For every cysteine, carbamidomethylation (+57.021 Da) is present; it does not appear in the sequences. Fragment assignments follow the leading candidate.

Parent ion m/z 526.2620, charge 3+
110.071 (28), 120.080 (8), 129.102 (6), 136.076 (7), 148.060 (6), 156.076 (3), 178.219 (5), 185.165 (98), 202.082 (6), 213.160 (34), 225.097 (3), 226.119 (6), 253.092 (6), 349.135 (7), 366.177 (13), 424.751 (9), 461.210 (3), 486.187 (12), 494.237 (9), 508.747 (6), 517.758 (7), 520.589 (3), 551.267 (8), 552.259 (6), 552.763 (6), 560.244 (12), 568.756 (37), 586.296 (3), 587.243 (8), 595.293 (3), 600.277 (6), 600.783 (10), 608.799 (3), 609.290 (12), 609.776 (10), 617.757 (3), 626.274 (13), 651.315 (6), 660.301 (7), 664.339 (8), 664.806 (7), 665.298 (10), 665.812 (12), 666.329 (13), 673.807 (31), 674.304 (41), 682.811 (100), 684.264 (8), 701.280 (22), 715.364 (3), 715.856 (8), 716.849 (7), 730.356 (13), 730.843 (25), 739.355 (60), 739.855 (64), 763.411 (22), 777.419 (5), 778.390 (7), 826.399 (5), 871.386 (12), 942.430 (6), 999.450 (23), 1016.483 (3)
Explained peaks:
immonium H 110.07
y1 148.06
a2 185.17
internal SN 202.08
b2 213.16
internal HS 225.10
internal DH 253.09
y3 349.14
internal LDH 366.18
y4 486.19
prec-NH3+++ 520.59
y11-NH3++ 560.24
y11++ 568.76
y5 587.24
y12-NH3++ 617.76
y12++ 626.27
y13-H2O++ 673.81
y13-NH3++ 674.30
y13++ 682.81
y6-NH3 684.26
y6 701.28
b14++ 715.36
y14-H2O++ 730.36
y14-NH3++ 730.84
y14++ 739.36
y14++ isotope 739.86
b8 763.41
y8 871.39
y9 942.43
y10 999.45
Likeliest peptide: VLLDHGAGINTHSNE
Reliability: almost certain
Mods: none
Error: +0.0 ppm
Share of listed intensity explained: 75%
Cleavages seen: 13 of 14
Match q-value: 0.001
Neutral mass: 1575.764 Da
Peptide ends: one end was not made by the enzyme
Order taken from the database: S13-N14

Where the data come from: Recorded for this sample: run type: standard; material: synthetic tryptic peptide pool. MS2 spectra: HCD, acquired on Orbitrap Fusion ETD. Material: synthetic peptides.